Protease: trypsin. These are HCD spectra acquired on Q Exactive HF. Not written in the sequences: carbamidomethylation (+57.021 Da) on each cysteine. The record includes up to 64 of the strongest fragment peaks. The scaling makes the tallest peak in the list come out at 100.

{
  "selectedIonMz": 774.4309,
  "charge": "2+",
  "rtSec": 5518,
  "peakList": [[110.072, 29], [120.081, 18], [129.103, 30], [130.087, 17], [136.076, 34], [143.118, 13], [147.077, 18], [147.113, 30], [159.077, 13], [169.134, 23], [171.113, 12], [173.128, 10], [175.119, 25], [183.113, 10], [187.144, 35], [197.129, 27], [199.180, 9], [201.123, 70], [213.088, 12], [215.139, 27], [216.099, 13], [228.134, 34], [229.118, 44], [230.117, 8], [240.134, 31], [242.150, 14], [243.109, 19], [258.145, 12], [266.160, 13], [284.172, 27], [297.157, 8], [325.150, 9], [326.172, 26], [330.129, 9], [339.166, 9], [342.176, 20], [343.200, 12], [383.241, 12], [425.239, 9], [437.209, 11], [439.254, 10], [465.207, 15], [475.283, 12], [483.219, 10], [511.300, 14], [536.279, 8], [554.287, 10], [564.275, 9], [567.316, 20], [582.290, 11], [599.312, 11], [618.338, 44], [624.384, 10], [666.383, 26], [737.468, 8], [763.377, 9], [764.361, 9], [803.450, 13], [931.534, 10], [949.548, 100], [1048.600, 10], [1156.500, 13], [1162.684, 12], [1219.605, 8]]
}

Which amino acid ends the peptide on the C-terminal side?
K (lysine).

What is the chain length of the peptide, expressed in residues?
It contains 14 residues.

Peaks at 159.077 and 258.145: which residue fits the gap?
Difference 99.068, in line with valine (V) (residue mass 99.068).

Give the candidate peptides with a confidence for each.
#1 GTVQNVPDIIQVHK, 99%

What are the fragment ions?
imm(H) (110.07), y1-H2O (129.10), y1-NH3 (130.09), y1 (147.11), b2 (159.08), b3-H2O (240.13), b3 (258.15), y2-H2O (266.16), y2 (284.17), internal PDI (326.17), internal VQN (342.18), y3 (383.24), internal VPDI (425.24), internal PDII (439.25), b5-NH3 (483.22), y4 (511.30), internal PDIIQ (567.32), b6-NH3 (582.29), b6 (599.31), y5 (624.38), internal PDIIQV (666.38), y6 (737.47), y8-H2O (931.53), y8 (949.55)

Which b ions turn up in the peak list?
b2, b3 and b6.

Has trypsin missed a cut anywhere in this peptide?
None were missed.